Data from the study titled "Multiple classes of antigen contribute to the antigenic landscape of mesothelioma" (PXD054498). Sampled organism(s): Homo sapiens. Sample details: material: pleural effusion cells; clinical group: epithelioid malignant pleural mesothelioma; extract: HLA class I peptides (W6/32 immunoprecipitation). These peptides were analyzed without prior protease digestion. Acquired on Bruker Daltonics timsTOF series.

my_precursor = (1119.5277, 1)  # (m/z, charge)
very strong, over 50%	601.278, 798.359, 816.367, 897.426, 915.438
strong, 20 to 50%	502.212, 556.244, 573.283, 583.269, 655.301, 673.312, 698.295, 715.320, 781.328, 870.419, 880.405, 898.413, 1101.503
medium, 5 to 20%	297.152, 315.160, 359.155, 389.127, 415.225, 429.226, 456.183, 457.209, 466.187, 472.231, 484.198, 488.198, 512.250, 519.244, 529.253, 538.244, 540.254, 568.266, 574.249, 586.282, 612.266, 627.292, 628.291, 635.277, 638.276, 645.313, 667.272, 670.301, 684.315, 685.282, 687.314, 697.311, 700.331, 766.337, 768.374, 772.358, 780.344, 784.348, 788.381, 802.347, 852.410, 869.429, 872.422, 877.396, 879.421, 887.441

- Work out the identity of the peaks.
  y4 at 519.244, y8 at 877.396, b5 at 502.212, b6 +V at 601.278, b7 +N at 715.320, b8 +T at 816.367, b9 +V at 915.438, y7-H2O at 772.358, b5-H2O at 484.198, b6-H2O at 583.269, b7-H2O at 697.311, b7-NH3 at 698.295, b8-H2O at 798.359, b9-H2O at 897.426, b9-NH3 at 898.413, a6 at 573.283, a8 at 788.381, a9 at 887.441, prec-H2O at 1101.503, int(VNT-H2O) at 297.152, int(VNT) at 315.160, int(SGDV) at 359.155, int(ESGD) at 389.127

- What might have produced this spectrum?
  LESGDVNTVW
Probability correct: 0.99

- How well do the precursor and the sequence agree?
  We calculate m/z 1119.5317, so the error is -3.6 ppm.

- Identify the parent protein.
  Ras GTPase-activating-like protein IQGAP1 (IQGAP1, P46940), residues 467 to 476.

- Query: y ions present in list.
  y4 and y8.

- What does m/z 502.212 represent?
  What appears at m/z 502.212 is b5, namely the first 5 residues (LESGD), charge 1+.